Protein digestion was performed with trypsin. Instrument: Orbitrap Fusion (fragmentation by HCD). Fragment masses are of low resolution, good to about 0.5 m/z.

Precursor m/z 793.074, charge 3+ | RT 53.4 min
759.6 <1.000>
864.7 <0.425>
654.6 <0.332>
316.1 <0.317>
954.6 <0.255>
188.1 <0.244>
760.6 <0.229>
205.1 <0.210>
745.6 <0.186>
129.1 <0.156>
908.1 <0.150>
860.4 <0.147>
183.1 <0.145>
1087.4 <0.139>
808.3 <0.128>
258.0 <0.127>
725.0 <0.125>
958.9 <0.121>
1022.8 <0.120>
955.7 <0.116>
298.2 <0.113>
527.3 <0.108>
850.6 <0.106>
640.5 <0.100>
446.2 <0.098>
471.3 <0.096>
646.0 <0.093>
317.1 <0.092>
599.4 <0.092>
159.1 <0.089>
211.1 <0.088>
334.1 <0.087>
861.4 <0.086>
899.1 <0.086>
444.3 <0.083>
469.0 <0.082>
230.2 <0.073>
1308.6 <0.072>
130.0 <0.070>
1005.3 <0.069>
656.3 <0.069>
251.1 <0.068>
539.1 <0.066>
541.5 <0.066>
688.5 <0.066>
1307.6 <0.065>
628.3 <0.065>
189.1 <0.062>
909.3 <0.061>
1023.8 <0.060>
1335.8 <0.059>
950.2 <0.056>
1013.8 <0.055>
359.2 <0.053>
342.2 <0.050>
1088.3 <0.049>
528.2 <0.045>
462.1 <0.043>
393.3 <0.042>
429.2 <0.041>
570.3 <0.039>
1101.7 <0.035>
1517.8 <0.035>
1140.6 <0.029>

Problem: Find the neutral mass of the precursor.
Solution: Mass (neutral) 2376.200 Da, computed as (m/z − 1.00728) × 3.

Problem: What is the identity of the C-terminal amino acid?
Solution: Tryptophan (W).

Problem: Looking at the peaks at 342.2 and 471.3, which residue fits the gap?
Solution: The difference is 129.1, which corresponds to glutamate (E), residue mass 129.0.

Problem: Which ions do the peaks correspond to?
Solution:
y1 +W: 205.1
y2 +E: 334.1
y3 +Q: 462.1
y7: 860.4
b4: 342.2
b5 +E: 471.3
b6 +K: 599.4
b11^2+: 570.3
b13 +PA: 1307.6
b13^2+: 654.6
b15 +PL: 1517.8
b15^2+: 759.6
b16^2+ +P: 808.3
b16^3+: 539.1
b17^2+ +I: 864.7
b18^2+ +S: 908.1
b19^2+ +T: 958.9
b20^2+ +Q: 1022.8
b21^2+ +E: 1087.4
y2-H2O: 316.1
y3-H2O: 444.3
b2-NH3: 183.1
b18-H2O^2+: 899.1
b14^3+ or b9-H2O^2+: 469.0
Imm-W: 159.1
y7 isotope: 861.4

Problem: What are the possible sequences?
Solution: KAAAEKPEEQGPAPLPISTQEW
Estimated confidence: 0.99
Next best: n/a

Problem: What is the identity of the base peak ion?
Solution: Peak at m/z 759.6, assigned b15^2+: the first 15 residues (KAAAEKPEEQGPAPL), charge 2+.

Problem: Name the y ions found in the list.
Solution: y1, y2, y3 and y7.